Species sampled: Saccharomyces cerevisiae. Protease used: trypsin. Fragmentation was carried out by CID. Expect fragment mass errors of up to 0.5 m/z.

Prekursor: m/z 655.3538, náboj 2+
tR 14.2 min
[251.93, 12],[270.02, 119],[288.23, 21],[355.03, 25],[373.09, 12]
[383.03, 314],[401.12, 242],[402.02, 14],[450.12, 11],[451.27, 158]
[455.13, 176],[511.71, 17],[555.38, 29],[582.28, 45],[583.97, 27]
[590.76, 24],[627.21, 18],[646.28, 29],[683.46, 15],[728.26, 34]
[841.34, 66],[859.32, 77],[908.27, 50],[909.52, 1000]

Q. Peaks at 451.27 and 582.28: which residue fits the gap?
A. The residue mass of methionine (M) is 131.04, which matches the gap of 131.01.

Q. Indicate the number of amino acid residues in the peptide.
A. It has 9 residues.

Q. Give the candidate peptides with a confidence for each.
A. (ac)-SASIPETMK(itraq8) (prob. 99%)

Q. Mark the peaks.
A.
909.52 → y5+
383.03 → b4-H2O+
401.12 → b4+
455.13 → y5++
451.27 → y1+
270.02 → b3-H2O+
859.32 → b8+
841.34 → b8-H2O+
582.28 → y2+
728.26 → b7+
555.38 → y7++
646.28 → parent-H2O++
590.76 → y8++
288.23 → b3+
627.21 → b6+
402.02 → b4+ M+1